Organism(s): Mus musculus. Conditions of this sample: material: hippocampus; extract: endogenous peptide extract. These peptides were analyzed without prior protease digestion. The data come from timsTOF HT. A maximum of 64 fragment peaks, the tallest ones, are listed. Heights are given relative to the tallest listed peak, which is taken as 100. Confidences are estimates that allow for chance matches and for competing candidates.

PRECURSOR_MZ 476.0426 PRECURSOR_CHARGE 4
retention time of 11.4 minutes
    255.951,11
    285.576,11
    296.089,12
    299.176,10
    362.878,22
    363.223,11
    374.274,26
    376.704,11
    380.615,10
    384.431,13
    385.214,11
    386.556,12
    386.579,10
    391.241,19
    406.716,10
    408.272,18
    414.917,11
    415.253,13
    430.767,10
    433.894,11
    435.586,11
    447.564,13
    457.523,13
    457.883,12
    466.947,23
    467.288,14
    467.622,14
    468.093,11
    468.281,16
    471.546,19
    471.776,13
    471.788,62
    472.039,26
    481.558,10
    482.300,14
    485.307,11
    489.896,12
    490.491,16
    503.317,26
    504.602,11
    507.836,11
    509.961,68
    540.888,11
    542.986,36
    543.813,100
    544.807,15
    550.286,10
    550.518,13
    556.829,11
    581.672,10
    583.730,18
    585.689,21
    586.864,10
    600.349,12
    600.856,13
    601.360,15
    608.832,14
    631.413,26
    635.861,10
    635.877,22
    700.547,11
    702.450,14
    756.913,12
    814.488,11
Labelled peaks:
| m/z | ion |
|---|---|
| 362.878 | b10^3+ |
| 374.274 | y3 |
| 408.272 | y7^2+ |
| 466.947 | b13^3+ |
| 471.546 | p-H2O^4+ |
| 471.788 | p-NH3^4+ |
| 472.039 | p-NH3^4+ isotope |
| 485.307 | y4-H2O |
| 503.317 | y4 |
| 509.961 | b14^3+ |
| 542.986 | b15^3+ |
| 543.813 | b10^2+ |
| 556.829 | y10-NH3^2+ |
| 585.689 | b16^3+ |
| 600.349 | b11^2+ |
| 600.856 | b11^2+ isotope |
| 601.360 | b11^2+ 2nd isotope |
| 631.413 | y5 |
| 635.877 | b12^2+ |
| 702.450 | y6 |
Likeliest peptide: RAAFIRGAKDIAKEVKK - high, 90%
Modified residues: none; Molecular formula: C85H149N27O22; Monoisotopic mass: 1900.1370 Da; Mass error: +2.2 ppm; Share of listed intensity explained: 52%; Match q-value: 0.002; Protein: Synaptic vesicle glycoprotein 2A (Sv2a, Q9JIS5); Species: Mus musculus; Stretches of unproven order: R1-D10